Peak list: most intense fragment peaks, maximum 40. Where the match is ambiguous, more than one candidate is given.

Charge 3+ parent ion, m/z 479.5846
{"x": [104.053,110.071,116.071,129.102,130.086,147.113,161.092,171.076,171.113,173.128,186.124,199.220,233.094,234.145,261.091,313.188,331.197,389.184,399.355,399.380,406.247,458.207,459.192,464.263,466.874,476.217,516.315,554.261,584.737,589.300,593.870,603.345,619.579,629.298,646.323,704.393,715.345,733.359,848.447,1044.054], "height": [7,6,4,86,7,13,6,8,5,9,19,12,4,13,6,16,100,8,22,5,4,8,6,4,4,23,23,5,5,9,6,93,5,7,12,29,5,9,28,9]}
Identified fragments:
y1: 147.113
y2: 234.145
y3: 331.197
y5: 516.315
y6: 603.345
y7: 704.393
y9: 848.447
b3: 389.184
b4: 476.217
b5: 589.300
b6: 646.323
b7: 733.359
y1-H2O: 129.102
y1-NH3: 130.086
y3-H2O: 313.188
b4-H2O: 458.207
b4-NH3: 459.192
b6-NH3: 629.298
b7-H2O: 715.345
int. LG: 171.113
int. GK: 186.124
int. ME-CO: 233.094
int. ME: 261.091
immonium M: 104.053
Top hit: KMESLGSTSGKPSK [99%]
Modified residues: none; Elemental formula: C59H105N17O22S; Mass error: -1.5 ppm; Intensity explained: 83%; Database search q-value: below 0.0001; Order taken from the database: K1-E3, G10-K11

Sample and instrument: The sample under study is from Schistosoma mansoni. Digest: trypsin. MS instrument: Q Exactive HF.